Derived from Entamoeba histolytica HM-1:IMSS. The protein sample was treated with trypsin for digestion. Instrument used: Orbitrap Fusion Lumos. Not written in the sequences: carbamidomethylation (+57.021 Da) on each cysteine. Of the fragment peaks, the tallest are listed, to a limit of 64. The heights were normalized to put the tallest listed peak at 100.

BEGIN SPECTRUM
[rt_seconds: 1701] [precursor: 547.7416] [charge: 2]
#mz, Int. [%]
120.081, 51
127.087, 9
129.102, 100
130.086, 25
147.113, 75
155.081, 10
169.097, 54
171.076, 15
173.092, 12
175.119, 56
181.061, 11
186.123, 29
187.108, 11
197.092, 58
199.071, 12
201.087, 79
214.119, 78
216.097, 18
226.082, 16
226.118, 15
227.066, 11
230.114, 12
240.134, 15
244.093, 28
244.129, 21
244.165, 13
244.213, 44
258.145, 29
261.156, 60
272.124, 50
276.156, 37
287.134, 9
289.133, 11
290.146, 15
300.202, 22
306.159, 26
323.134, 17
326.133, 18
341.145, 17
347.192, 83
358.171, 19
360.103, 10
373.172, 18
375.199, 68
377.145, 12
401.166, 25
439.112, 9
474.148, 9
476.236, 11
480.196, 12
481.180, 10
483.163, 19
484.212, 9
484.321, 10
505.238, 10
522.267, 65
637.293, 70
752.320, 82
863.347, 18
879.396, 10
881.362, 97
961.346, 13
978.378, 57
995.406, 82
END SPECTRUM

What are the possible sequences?
VNEDDFNNK, secure

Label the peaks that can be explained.
y1 147.11, y2 261.16, y3 375.20, y4 522.27, y5 637.29, y6 752.32, y7 881.36, y8 995.41, b2 214.12, y1-H2O 129.10, y1-NH3 130.09, y2-NH3 244.13, y3-NH3 358.17, y4-NH3 505.24, y7-H2O 863.35, y8-NH3 978.38, b2-NH3 197.09, b3-NH3 326.13, a2 186.12, int NE-CO 216.10, int NE-H2O 226.08, int NE 244.09, int EDD 360.10, int DFN 377.15, int NEDD 474.15, immonium F 120.08

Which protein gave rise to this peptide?
Gelsolin repeat protein, putative (EHI_009570, C4LZ32), residues 1143 to 1151.